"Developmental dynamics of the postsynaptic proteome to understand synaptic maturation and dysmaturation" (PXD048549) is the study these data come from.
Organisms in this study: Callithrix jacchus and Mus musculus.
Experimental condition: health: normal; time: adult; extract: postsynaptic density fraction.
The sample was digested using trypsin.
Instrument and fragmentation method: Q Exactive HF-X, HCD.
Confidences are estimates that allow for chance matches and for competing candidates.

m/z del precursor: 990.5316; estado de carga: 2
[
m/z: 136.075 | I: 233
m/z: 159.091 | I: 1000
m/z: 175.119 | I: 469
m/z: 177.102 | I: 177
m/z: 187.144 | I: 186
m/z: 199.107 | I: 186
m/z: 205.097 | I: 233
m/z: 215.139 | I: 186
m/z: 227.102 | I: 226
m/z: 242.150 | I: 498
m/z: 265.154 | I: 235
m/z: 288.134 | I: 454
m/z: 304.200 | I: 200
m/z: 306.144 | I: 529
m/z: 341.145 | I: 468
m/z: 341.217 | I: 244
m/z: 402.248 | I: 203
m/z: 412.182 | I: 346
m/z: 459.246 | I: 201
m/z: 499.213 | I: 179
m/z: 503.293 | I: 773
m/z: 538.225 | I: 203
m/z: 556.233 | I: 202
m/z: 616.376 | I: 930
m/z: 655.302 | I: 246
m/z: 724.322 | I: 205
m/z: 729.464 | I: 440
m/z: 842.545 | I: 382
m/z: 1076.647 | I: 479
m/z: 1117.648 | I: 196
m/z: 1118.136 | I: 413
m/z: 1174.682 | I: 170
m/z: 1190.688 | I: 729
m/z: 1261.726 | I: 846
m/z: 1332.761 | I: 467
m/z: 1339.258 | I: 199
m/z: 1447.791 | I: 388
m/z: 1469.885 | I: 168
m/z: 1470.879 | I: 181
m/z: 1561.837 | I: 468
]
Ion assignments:
- y1, 175.119
- y3, 402.248
- y4, 503.293
- y5, 616.376
- y6, 729.464
- y7, 842.545
- y9, 1076.647
- y10, 1190.688
- y11, 1261.726
- y12, 1332.761
- y13, 1447.791
- y14, 1561.837
- b2, 205.097
- b3, 306.144
- b3-H2O, 288.134
- a2, 177.102
- internal TL-CO, 187.144
- internal TL, 215.139
Putative IDs:
1) GFTLNDAANSFLIITQVR [confident, 99%]
Modifications: none
Explained intensity: 57%
Backbone bonds with an ion: 14 of 17
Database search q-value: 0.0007
Protein: Leucine-rich PPR motif-containing protein, mitochondrial (LRPPRC, F6X7P6)
Species: Callithrix jacchus